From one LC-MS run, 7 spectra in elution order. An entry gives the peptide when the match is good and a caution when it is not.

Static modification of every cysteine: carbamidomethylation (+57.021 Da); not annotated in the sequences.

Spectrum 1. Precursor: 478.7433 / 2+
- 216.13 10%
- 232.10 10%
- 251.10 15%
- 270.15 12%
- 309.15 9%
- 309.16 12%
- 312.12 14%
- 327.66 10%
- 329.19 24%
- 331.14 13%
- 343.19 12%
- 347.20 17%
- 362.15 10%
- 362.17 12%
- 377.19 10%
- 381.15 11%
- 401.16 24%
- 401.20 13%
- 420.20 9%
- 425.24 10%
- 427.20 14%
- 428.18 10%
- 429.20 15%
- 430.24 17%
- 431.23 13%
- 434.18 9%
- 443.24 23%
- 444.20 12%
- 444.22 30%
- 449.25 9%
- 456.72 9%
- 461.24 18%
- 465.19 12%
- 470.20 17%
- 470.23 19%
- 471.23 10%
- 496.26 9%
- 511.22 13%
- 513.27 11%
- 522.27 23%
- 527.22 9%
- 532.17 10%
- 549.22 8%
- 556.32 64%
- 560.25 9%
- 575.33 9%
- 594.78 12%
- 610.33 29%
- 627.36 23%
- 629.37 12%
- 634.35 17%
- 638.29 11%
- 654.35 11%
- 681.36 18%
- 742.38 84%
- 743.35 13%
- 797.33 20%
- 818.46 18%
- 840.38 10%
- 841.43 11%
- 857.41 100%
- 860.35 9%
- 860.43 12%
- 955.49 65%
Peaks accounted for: none made
Interpretation: unassigned

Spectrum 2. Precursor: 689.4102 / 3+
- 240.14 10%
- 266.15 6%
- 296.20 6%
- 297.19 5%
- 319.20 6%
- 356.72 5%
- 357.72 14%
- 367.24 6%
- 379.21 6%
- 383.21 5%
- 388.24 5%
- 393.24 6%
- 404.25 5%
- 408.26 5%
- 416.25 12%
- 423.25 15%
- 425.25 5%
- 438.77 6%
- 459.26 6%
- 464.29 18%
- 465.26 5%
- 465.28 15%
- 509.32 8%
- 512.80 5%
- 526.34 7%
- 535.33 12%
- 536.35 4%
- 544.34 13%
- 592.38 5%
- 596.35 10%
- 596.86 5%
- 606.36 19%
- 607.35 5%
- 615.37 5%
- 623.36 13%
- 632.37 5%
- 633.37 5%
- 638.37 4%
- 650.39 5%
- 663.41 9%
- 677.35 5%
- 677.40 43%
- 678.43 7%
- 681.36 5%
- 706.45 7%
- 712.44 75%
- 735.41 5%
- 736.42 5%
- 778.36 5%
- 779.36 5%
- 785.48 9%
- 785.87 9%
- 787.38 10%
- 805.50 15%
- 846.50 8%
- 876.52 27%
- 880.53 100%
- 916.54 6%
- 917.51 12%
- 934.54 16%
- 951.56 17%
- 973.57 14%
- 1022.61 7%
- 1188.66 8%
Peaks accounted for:
mz,ion
319.20,y3+
416.25,y4+
544.34,y5+
615.37,y6+
712.44,y7+
356.72,y7++
880.53,y9+
951.56,y10+
1022.61,y11+
297.19,b3+
592.38,b6+
663.41,b7+
805.50,b9+
876.52,b10+
438.77,b10++
973.57,b11+
526.34,y5-H2O+
934.54,y10-NH3+
633.37,b15-H2O++
240.14,internal-AAP
266.15,internal-PAP
465.28,internal-PAPAK
535.33,internal-PPVVAA
Interpretation: AKPPVVAAAAPAAAPAPAKPATK 99%
Error: +1.9 ppm

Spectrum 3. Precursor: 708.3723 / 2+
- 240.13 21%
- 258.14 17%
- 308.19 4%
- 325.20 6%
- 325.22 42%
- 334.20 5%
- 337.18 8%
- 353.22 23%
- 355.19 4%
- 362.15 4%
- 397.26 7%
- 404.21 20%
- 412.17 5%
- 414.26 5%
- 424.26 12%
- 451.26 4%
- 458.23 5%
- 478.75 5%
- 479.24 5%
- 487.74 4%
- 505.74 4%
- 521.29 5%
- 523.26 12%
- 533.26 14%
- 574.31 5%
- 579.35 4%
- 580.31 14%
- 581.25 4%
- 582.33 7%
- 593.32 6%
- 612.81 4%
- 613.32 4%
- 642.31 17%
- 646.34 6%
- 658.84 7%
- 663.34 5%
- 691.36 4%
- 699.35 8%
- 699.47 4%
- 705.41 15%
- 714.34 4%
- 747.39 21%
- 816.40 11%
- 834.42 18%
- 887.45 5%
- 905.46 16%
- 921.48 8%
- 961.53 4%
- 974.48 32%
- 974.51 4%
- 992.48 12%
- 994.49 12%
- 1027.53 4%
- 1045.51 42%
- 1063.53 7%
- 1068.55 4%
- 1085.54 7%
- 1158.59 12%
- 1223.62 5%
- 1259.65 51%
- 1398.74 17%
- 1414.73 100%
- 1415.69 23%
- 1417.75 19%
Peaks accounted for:
mz,ion
404.21,y4+
533.26,y5+
646.34,y6+
747.39,y7+
834.42,y8+
905.46,y9+
974.48,y10+
487.74,y10++
1045.51,y11+
523.26,y11++
1158.59,y12+
1259.65,y13+
258.14,b3+
582.33,b7+
816.40,y8-H2O+
887.45,y9-H2O+
240.13,b3-H2O+
353.22,b4-H2O+
424.26,b5-H2O+
Interpretation: GVTLAS[-18.0106]ASTLEAEGK 90%
Error: -0.2 ppm

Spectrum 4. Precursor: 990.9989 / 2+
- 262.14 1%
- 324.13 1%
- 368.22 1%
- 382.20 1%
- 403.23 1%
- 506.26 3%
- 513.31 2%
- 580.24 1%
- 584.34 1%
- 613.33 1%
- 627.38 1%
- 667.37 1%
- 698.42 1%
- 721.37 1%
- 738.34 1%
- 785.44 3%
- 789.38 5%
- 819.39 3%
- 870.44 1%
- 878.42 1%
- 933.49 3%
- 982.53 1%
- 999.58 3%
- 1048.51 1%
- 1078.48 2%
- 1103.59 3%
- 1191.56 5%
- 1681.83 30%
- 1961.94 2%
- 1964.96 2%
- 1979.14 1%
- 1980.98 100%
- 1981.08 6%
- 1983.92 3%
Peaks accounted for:
mz,ion
403.23,y3+
933.49,y8+
1103.59,y10+
1681.83,y16+
878.42,b8+
1048.51,b10+
789.38,b7-H2O+
324.13,internal-DHA
Interpretation: WLPGTDHAGIATQMVVER 60%

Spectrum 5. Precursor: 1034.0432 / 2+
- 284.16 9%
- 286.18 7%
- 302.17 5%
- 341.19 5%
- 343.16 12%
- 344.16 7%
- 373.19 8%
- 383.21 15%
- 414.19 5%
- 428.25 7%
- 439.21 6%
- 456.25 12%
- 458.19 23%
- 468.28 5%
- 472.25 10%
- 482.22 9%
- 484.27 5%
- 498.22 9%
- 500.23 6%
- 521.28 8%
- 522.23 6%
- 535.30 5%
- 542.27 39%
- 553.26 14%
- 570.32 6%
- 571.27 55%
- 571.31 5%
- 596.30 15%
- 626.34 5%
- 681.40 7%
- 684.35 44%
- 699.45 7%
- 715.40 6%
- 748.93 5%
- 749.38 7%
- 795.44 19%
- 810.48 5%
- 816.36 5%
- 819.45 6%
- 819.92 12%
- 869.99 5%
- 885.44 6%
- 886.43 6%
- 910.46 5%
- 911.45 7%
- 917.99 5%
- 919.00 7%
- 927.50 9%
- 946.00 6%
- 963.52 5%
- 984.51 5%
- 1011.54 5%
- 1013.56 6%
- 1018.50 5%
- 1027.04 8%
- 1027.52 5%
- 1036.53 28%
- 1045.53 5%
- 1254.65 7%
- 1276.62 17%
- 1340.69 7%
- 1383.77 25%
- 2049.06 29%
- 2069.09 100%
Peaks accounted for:
mz,ion
383.21,y3+
795.44,y7+
910.46,y8+
1340.69,y12+
927.50,y17++
984.51,y18++
343.16,b3+
456.25,b4+
439.21,b4-NH3+
596.30,b6-H2O+
Interpretation: VNQ[+0.9840]IGTLSETIDAVELAHR 45% or VN[+0.9840]QIGTLSETIDAVELAHR 35%

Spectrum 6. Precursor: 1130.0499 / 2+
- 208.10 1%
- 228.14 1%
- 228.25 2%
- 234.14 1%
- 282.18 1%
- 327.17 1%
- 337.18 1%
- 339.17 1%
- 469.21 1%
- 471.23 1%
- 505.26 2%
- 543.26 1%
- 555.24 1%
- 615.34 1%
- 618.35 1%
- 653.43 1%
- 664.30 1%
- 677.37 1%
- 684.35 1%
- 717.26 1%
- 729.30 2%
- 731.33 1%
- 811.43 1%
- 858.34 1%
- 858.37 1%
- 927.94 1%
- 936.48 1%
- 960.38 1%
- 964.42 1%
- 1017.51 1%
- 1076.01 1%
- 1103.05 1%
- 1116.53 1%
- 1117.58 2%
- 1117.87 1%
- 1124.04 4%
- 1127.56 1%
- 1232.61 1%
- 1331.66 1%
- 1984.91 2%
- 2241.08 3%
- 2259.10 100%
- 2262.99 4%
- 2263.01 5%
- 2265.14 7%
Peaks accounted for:
mz,ion
234.14,y2+
505.26,y5+
618.35,y6+
1117.58,y11+
228.14,b3+
729.30,b8+
339.17,b4-H2O+
2259.10,precursor+
Interpretation: LGGEEGGEQTLAQ[+0.9840]LDAAIAEASK 55% or LGGEEGGEQ[+0.9840]TLAQLDAAIAEASK 25%

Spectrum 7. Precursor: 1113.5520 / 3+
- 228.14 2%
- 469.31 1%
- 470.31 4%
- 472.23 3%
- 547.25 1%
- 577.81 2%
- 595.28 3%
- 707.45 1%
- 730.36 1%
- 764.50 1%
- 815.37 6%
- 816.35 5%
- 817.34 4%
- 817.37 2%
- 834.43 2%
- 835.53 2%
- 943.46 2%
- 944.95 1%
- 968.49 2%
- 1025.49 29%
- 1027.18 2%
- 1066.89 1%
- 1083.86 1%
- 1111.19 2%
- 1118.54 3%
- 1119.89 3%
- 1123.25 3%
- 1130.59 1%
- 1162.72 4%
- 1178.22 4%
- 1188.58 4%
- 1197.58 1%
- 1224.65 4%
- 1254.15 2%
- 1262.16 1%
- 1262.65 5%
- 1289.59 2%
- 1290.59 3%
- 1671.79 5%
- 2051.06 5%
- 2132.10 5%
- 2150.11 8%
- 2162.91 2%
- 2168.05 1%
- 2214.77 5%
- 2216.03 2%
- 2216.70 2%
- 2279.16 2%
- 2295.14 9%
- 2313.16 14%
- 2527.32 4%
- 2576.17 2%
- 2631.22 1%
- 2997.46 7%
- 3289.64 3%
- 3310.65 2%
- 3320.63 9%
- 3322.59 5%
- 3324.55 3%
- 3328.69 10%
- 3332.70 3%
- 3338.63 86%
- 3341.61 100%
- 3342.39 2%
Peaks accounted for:
mz,ion
547.25,y5+
815.37,y8+
1025.49,y10+
1188.58,y11+
1289.59,y12+
730.36,y14++
1671.79,y16+
469.31,b4+
764.50,b7+
835.53,b8+
968.49,b18++
2150.11,b20+
2313.16,b21+
1262.16,b23++
2132.10,b20-H2O+
2295.14,b21-H2O+
1290.59,y12+ iso1
Interpretation: KLNIPVVAILDTNCDPDGITYPIPGNDDAAR with an M+1 precursor 85% or KLNIPVVAILDTN[+0.9840]CDPDGITYPIPGNDDAAR 5%

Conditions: The sample derives from Caulobacter vibrioides NA1000. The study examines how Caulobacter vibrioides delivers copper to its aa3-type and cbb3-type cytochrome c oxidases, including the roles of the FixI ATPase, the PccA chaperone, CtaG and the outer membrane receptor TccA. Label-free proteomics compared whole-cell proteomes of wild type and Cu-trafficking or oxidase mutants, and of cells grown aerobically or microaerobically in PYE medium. Recorded for this sample: strain: NA1000; material: whole cells. Protein digestion was performed with trypsin. Run on timsTOF Pro.